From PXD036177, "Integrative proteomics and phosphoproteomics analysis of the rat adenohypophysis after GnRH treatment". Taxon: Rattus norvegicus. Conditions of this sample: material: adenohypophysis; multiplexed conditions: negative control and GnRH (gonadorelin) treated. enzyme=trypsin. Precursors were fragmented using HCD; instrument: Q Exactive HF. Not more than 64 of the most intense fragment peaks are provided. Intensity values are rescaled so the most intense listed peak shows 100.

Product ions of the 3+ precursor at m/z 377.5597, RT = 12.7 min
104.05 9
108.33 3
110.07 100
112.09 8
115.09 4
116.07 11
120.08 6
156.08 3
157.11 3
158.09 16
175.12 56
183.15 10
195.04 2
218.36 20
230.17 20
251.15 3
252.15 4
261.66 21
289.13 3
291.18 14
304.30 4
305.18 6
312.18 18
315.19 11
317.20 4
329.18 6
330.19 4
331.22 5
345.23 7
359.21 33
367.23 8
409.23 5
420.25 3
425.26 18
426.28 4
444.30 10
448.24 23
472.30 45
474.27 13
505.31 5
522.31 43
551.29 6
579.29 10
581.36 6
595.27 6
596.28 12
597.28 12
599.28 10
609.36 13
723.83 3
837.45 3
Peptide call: [TMT6plex]-ELHPLHR (prob. 0.99)
Formula: C48[13C]4H84N15[15N]O12; Theoretical neutral mass: 1129.6559 Da; Precursor mass error: +1.2 ppm; Explained intensity: 64%; Backbone bonds with an ion: 6 of 6; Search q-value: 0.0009; Protein: RNA pseudouridine synthase domain containing 2 (Rpusd2, D4ACD4); Protein's organism: Rattus norvegicus; Observed mass: 1129.657 Da; Order not shown by the fragments: none
Peak annotations: {"110.07": "H immonium", "112.09": "R-NH3 immonium", "157.11": "y1-H2O+", "158.09": "y1-NH3+", "175.12": "y1+", "230.17": "tag ion", "251.15": "int(LH)", "261.66": "y4++", "305.18": "b3++", "312.18": "y2+", "330.19": "y5++", "331.22": "a1+", "359.21": "b1+", "425.26": "y3+", "444.30": "a2+", "472.30": "b2+", "522.31": "y4+", "581.36": "a3+", "609.36": "b3+"}